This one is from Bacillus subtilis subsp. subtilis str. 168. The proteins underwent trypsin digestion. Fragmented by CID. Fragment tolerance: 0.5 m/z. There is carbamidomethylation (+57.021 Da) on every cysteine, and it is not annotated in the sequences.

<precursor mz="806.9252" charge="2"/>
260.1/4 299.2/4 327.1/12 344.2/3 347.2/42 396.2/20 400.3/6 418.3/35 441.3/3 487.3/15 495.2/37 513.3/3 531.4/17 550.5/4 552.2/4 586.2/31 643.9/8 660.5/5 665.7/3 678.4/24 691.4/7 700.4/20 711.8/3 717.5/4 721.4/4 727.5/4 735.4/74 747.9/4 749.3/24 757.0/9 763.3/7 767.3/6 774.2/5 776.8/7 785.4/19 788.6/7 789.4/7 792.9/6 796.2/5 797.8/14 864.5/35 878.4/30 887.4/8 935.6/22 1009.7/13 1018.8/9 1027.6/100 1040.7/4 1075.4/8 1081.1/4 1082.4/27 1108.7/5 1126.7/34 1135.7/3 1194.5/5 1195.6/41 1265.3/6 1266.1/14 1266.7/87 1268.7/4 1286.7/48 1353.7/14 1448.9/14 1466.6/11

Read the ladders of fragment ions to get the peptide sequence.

The neutral mass of the precursor (m/z 806.9252, 2+) is 1611.836 Da.

For the y series, read from the C-terminus and start from water plus a proton (19.018):
y2 260.1: +241.1 = tentatively K/Q + L/I, order unknown
y3 347.2: +87.1 = S
y4 418.3: +71.1 = A
y5 531.4: +113.1 = L/I
y6 678.4: +147.0 = F
y7 735.4: +57.0 = G
y8 864.5: +129.1 = E
y9 1027.6: +163.1 = Y
y10 1126.7: +99.1 = V
y11 1286.7: +160.0 = C(+57.02)
Delta (MH+ - last y): 326.1 = tentatively Y + Y

With a proton (1.007) as the starting point, the b ladder from the N-terminus reads:
b(n) 327.1: +326.1 = tentatively Y + Y
b(n) 487.3: +160.2 = C(+57.02)
b(n) 586.2: +98.9 = V
b(n) 749.3: +163.1 = Y
b(n) 878.4: +129.1 = E
b(n) 935.6: +57.2 = G
b(n) 1082.4: +146.8 = F
b(n) 1195.6: +113.2 = L/I
b(n) 1266.7: +71.1 = A
b(n) 1353.7: +87.0 = S
From the last b ion to the whole peptide (MH+ - H2O): 241.1 = tentatively K/Q + L/I, order unknown

Result: [326.1]CVYEGFLAS[241.1], incomplete where a mass is shown. L is written for L/I.

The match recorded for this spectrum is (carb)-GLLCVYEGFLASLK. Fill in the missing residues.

(carb)-GLL weighs 326.195, for the gap of 326.1.
LK weighs 241.179, for the gap of 241.1.
Whole peptide: calculated 1611.833 Da, measured 1611.836.

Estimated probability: 90%
Ions assigned:
mz,ion
260.1,y(2)
299.2,a(3)
327.1,b(3)
347.2,y(3)
400.3,y(4)-H2O
418.3,y(4)
487.3,b(4)
513.3,y(5)-H2O
531.4,y(5)
586.2,b(5)
643.9,y(11)++
660.5,y(6)-H2O
678.4,y(6)
691.4,y(12)-H2O++
700.4,y(12)++
717.5,y(7)-H2O
721.4,a(6)
735.4,y(7)
747.9,y(13)-H2O++
749.3,b(6)
757.0,y(13)++
797.8,prec-H2O++
864.5,y(8)
878.4,b(7)
935.6,b(8)
1027.6,y(9)
1082.4,b(9)
1108.7,y(10)-H2O
1126.7,y(10)
1195.6,b(10)
1266.7,b(11)
1268.7,y(11)-H2O
1286.7,y(11)
1353.7,b(12)
1448.9,b(13)-H2O